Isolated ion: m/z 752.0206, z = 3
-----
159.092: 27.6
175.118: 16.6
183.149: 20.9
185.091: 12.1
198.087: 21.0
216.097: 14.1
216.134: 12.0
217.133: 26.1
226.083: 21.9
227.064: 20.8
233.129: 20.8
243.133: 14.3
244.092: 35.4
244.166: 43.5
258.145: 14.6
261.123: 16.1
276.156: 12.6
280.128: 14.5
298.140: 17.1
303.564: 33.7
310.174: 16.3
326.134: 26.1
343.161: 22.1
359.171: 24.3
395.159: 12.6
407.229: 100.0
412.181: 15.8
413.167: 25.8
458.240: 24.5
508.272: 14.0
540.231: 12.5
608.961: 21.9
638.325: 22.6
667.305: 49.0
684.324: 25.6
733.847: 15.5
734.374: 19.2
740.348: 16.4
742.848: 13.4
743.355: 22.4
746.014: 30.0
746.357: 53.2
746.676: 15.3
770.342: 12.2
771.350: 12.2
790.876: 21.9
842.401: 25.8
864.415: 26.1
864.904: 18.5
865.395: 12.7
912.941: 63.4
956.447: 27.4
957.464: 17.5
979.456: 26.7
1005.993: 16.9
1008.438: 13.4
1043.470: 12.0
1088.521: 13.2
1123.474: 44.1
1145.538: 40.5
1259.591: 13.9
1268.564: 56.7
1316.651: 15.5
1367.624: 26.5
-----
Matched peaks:
y2: 310.174
y3: 407.229
y4: 508.272
y7: 842.401
y8: 979.456
y10: 1268.564
y11: 1367.624
y11 2+: 684.324
y12 2+: 733.847
y13 2+: 790.876
y14 2+: 864.415
y15 2+: 912.941
y16 2+: 956.447
y17 2+: 1005.993
b2: 244.092
b3: 343.161
b2-H2O: 226.083
b2-NH3: 227.064
b3-NH3: 326.134
b4-H2O: 412.181
b4-NH3: 413.167
b7-H2O: 770.342
b15-H2O 2+: 864.904
b15-NH3 2+: 865.395
a2: 216.097
precursor-H2O 3+: 746.014
precursor-NH3 3+: 746.357
internal-SP: 185.091
internal-PY-CO: 233.129
internal-PY: 261.123
internal-PFN: 359.171
internal-PFNV: 458.240
imm. W: 159.092
b7-H2O M+1: 771.350
Sequences that fit: {"QDVSPFNVVAW[Dioxidation]HGNYTPYK": "good"}
Elemental formula: C104H144N26O31
Calculated monoisotopic mass: 2253.0491 Da
Precursor error: -4.0 ppm
Matched intensity: 59%
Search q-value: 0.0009
Protein match: Homogentisate 1,2-dioxygenase (HGD, A0A3Q1N7G4)
Protein's organism: Bos taurus
Observed mass: 2253.040 Da

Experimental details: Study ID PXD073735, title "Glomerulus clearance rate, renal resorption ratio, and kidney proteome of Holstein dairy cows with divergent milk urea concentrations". The sample material stems from Bos taurus. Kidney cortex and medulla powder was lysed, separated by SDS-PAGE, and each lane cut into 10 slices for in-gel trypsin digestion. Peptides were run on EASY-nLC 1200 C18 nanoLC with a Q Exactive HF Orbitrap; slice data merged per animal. Recorded for this sample: strain: German Holstein; material: kidney cortex and medulla; medium: total mixed ration, 15% crude protein. The protein sample was treated with trypsin for digestion. Recorded on Q Exactive HF.